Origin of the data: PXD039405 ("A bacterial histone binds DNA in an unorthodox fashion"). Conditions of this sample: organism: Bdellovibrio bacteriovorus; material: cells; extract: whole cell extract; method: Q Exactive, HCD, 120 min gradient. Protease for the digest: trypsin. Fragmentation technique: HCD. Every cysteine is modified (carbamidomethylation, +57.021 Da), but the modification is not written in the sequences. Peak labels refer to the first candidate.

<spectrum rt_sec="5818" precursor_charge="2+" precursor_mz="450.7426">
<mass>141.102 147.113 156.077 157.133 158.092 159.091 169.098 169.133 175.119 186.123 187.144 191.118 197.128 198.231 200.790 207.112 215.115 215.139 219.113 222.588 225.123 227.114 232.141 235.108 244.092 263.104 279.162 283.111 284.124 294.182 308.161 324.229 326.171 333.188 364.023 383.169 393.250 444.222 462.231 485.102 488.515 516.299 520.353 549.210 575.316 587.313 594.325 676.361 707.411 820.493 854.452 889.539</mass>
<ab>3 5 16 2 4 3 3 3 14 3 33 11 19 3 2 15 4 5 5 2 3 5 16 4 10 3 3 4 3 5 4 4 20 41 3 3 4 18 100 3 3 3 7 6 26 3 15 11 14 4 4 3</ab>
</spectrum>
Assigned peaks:
- y1-NH3, 158.092
- y1, 175.119
- internal IT-CO, 187.144
- a2, 197.128
- b2-H2O, 207.112
- y2-NH3, 215.115
- internal IT, 215.139
- b2, 225.123
- y2, 232.141
- b3-H2O, 308.161
- b3, 326.171
- y3, 333.188
- y4-H2O, 444.222
- y4, 462.231
- y5, 575.316
- y6, 676.361
Matches:
- (pyro)-QITIETGR 99%
Mods: cyclisation to pyroglutamate on the N-terminus | Calculated monoisotopic mass: 899.4712 Da | Mass error: -0.7 ppm | Share of listed intensity explained: 65% | Source protein: Polyribonucleotide nucleotidyltransferase (pnp, Q6MMS2) | Residues: 13-20 | Precursor neutral mass: 899.471 Da | Order not fixed by the main ion series: Q1-I2